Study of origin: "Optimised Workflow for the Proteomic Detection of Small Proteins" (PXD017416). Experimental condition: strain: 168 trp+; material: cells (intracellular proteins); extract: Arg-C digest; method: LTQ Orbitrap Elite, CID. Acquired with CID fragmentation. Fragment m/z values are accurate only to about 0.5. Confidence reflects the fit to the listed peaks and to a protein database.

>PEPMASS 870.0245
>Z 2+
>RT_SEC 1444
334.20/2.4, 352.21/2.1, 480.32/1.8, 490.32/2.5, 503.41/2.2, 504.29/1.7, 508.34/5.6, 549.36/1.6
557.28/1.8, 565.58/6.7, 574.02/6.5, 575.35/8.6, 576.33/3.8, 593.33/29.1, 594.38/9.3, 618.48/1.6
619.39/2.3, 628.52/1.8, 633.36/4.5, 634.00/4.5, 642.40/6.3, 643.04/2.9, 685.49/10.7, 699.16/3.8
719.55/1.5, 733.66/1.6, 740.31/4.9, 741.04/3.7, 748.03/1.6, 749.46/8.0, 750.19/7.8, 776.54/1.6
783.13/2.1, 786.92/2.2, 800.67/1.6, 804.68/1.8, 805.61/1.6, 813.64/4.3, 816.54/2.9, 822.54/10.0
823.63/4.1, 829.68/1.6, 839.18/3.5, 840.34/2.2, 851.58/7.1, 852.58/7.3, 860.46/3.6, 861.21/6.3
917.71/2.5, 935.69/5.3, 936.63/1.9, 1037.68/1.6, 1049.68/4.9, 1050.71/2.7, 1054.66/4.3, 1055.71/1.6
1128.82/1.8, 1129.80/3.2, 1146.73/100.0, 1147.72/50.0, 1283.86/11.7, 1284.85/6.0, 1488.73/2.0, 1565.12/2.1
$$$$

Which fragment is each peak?
- 1146.73: y11
- 1147.72: y11 isotope
- 593.33: b5
- 1283.86: y12
- 685.49: y7
- 822.54: y8
- 594.38: b5 isotope
- 575.35: b5-H2O
- 749.46: y14++
- 574.02: y11++
- 642.40: y12++
- 861.21: p-H2O++
- 1284.85: y12 isotope
- 935.69: y9
- 1049.68: y10
- 813.64: y15++
- 1054.66: b9
- 823.63: y8 isotope
- 699.16: y13++
- 1050.71: y10 isotope
- 1565.12: b15
- 936.63: y9 isotope
- 628.52: y6
- 1055.71: b9 isotope
- 1037.68: b9-NH3

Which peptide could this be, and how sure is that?
LKTLHPNIHGGLLAVR [0.99]

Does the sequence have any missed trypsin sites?
Count: 1. Location: after K2.

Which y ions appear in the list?
y6, y7, y8, y9, y10, y11, y12, y13, y14 and y15.

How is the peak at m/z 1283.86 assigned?
Assignment for m/z 1283.86: y12, i.e. the last 12 residues (HPNIHGGLLAVR), charge 1+.

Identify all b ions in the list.
b5, b9 and b15.